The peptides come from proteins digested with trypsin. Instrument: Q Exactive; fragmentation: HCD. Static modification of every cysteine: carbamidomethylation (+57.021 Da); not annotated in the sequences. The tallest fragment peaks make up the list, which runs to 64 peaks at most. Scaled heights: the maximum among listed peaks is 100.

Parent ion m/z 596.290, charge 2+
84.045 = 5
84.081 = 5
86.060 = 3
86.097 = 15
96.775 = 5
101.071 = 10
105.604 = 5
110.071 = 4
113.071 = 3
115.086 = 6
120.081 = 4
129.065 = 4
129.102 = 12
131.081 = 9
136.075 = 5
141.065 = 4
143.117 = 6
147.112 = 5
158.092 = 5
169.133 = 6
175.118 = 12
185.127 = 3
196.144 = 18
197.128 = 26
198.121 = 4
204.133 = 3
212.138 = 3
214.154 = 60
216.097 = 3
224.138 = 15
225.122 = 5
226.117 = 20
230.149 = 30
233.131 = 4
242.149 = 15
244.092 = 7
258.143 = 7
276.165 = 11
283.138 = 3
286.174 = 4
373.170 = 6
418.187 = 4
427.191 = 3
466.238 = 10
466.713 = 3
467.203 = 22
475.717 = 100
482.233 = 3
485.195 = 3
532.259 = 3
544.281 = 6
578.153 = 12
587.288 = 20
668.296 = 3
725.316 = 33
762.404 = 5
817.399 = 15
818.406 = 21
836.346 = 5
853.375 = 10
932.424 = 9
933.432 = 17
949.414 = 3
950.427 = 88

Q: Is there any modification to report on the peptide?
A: None to report.

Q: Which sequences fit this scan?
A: QLPQGSDYQR, probability 0.99

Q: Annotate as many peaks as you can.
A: 84.05 (Q-NH3 immonium) | 86.10 (L/I immonium) | 101.07 (a1) | 136.08 (Y immonium) | 158.09 (y1-NH3) | 175.12 (y1) | 198.12 (int PQ-CO) | 214.15 (a2) | 224.14 (b2-H2O) | 225.12 (b2-NH3) | 226.12 (int PQ) | 242.15 (b2) | 283.14 (int PQG) | 418.19 (y7-H2O^2+) | 427.19 (y7^2+) | 466.24 (y3) | 466.71 (y8-H2O^2+) | 467.20 (y8-NH3^2+) | 475.72 (y8^2+) | 485.20 (int PQGSD) | 532.26 (y9^2+) | 587.29 (precursor-H2O^2+) | 668.30 (y5) | 725.32 (y6) | 836.35 (y7-NH3) | 853.38 (y7) | 932.42 (y8-H2O) | 950.43 (y8)